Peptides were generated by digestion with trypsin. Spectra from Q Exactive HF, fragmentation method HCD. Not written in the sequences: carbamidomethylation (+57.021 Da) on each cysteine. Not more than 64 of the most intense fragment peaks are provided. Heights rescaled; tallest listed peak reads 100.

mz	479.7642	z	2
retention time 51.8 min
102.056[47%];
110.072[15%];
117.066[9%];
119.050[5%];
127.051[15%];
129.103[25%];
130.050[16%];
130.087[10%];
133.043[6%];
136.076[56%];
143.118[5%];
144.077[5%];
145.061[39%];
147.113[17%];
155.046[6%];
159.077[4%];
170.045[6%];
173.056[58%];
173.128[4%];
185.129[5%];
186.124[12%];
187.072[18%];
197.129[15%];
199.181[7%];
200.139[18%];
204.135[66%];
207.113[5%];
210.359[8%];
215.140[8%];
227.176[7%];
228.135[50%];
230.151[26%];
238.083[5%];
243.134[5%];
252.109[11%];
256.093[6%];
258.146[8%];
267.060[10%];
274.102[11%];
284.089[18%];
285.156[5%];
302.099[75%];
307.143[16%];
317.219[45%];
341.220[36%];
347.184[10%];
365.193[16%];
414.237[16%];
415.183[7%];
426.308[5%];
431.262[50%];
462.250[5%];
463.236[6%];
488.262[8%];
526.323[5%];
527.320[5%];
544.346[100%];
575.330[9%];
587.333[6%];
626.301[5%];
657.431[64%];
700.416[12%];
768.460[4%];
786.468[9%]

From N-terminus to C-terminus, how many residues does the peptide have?
Its length is 9 residues.

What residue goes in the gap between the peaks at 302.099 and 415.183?
Between the peaks lies a gap of 113.084, matching leucine or isoleucine (L/I), for which the residue mass is 113.084.

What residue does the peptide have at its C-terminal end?
K (lysine).

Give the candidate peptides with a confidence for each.
DGEILNIGK
ID confidence: high, 99%

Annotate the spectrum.
544.346: y(5)
302.099: b(3)
204.135: y(2)
657.431: y(6)
173.056: b(2)
228.135: internal LN
431.262: y(4)
102.056: imm(E)
317.219: y(3)
145.061: a(2)
341.220: internal ILN
129.103: y(1)-H2O
200.139: internal LN-CO
187.072: internal GE
284.089: b(3)-H2O
147.113: y(1)
414.237: y(4)-NH3
186.124: y(2)-H2O
274.102: a(3)
130.087: y(1)-NH3
786.468: y(7)
215.140: internal EI-CO
227.176: internal IL
415.183: b(4)
199.181: internal IL-CO
155.046: b(2)-H2O
527.320: y(5)-NH3
243.134: internal EI
285.156: internal NIG
159.077: internal GE-CO
768.460: y(7)-H2O
Probable second peptide in the scan: HNLPIYAYGVCK/3 at m/z 478.91, with b(2) 252.109, y(2) 307.143, b(3) 365.193, b(4) 462.250, y(4) 463.236, b(5) 575.330, y(5) 626.301